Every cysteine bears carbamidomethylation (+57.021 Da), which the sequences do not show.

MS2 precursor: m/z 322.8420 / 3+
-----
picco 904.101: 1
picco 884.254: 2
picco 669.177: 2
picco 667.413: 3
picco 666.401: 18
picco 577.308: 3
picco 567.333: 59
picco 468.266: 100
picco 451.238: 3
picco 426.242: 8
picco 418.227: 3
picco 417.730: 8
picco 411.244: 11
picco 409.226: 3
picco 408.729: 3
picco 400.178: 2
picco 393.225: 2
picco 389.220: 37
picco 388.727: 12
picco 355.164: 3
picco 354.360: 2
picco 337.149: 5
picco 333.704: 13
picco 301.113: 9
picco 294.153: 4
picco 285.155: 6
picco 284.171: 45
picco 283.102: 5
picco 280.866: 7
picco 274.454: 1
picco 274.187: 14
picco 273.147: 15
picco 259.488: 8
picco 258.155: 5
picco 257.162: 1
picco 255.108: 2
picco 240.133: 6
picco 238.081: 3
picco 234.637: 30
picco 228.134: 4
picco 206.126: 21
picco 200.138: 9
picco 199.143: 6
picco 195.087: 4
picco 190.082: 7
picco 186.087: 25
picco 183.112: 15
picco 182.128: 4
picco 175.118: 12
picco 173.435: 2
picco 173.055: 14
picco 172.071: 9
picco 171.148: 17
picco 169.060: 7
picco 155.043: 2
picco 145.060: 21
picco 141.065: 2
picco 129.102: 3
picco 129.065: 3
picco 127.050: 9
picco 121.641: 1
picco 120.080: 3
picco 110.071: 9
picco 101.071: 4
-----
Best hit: N(deam)GQVVGHVR
Match probability: 0.98
Modifications: deamidation on N1 | Precursor error: -0.1 ppm | Matched intensity: 77% | Protein's organism: Homo sapiens
Ions assigned: 468.266 y4; 567.333 y5; 284.171 y5 2+; 389.220 y7-NH3 2+; 234.637 y4 2+; 186.087 internal-GQ; 206.126 y3 2+; 145.060 a2; 666.401 y6; 171.148 internal-VV-CO; 274.187 y2; 173.055 b2; 333.704 y6 2+; 175.118 y1; 411.244 y3; 200.138 internal-QV-CO; 110.071 Imm-H; 301.113 b3; 426.242 y8 2+; 417.730 y8-NH3 2+; 285.155 internal-GQV; 199.143 internal-VV; 283.102 b3-H2O; 101.071 Imm-Q; 195.087 internal-GH; 294.153 internal-VGH; 228.134 internal-QV; 451.238 y4-NH3; 400.178 b4; 393.225 internal-VVGH; 155.043 b2-H2O; 257.162 y2-NH3

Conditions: Source organism: Homo sapiens. Enzyme: trypsin. Spectra were acquired by HCD fragmentation.